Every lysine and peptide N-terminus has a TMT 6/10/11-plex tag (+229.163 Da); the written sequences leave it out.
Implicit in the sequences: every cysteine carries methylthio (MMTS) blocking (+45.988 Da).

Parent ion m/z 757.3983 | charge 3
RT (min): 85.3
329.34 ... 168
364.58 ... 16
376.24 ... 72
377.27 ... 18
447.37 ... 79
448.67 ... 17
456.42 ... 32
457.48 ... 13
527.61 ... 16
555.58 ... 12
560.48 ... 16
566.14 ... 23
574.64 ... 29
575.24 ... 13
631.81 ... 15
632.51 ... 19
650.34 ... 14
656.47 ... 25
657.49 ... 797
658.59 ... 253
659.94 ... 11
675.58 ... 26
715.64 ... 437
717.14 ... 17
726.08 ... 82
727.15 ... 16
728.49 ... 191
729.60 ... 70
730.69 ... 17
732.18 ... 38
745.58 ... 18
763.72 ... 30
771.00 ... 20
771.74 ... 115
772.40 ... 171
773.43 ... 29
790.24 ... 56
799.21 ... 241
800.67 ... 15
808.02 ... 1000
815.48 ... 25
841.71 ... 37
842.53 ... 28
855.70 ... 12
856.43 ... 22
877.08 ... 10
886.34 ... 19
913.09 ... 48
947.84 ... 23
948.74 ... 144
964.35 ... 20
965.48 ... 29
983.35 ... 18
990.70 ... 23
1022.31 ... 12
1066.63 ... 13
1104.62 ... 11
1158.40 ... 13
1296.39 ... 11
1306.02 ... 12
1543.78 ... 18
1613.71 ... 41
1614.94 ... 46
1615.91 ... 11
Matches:
#1 IISNASCTTNCLAPLAK [very high]
Modified residues: only the fixed ones
Elemental formula: C90[13C]8H170N22[15N]2O28S4
Mass error: +1.0 ppm
Backbone bonds with an ion: 7 of 16
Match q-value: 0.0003
Protein's organism: Homo sapiens
Order taken from the database: I1-I2, S3-S6, C7-T9, L12-L15
Peaks accounted for: 376.24 (y1+); 447.37 (y2+); 841.71 (y6+); 990.70 (y7+); 1104.62 (y8+); 456.42 (b2+); 815.48 (b6+); 715.64 (b11++); 947.84 (b16++); 329.34 (y4++ or b4++); 657.49 (y4+ or b4+); 728.49 (y5+ or b5+); 771.74 (b12++ or y12++); 799.21 (y13-NH3++ or b13-NH3++); 377.27 (y1+ iso1); 457.48 (b2+ iso1)

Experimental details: The specimen is from Homo sapiens. Conditions of this sample: material: decellularised tumour scaffold; clinical group: myxoid liposarcoma. The proteins were cleaved with trypsin. Fragment spectra were generated by CID and measured on Orbitrap Fusion. Fragment tolerance: 0.5 m/z.